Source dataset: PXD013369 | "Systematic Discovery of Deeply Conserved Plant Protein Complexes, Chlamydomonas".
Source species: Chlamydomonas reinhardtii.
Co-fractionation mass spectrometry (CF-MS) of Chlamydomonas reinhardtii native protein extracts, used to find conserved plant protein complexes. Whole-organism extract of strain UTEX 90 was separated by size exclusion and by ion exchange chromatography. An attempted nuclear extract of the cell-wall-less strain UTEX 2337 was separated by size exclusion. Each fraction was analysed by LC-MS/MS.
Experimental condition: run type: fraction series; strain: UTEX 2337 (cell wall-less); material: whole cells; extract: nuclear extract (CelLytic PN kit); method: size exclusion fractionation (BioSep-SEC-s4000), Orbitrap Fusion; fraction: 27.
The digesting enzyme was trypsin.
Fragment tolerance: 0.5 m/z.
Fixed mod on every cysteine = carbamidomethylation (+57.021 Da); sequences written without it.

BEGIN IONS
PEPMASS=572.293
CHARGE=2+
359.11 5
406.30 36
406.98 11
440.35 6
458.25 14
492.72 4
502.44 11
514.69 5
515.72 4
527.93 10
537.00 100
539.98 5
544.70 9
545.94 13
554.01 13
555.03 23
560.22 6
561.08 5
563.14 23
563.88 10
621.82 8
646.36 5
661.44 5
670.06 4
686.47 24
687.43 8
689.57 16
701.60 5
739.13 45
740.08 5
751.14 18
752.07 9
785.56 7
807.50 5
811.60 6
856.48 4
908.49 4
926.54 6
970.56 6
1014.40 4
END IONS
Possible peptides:
1. DATAVPDWLR: 99%
Formula: C51H78N14O16 | Calculated mass: 1142.5720 Da | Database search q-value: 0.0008 | Protein match: Uncharacterized protein (CHLRE_16g658950v5, A0A2K3CTG7) | Protein positions: 598-607 | Organism: Chlamydomonas reinhardtii | Order taken from the database: D1-A4, P6-R10
Peak annotations: 359.11 b4, 440.35 b5-H2O, 458.25 b5, 563.14 p-H2O++, 686.47 y5, 687.43 y5 iso1, 785.56 y6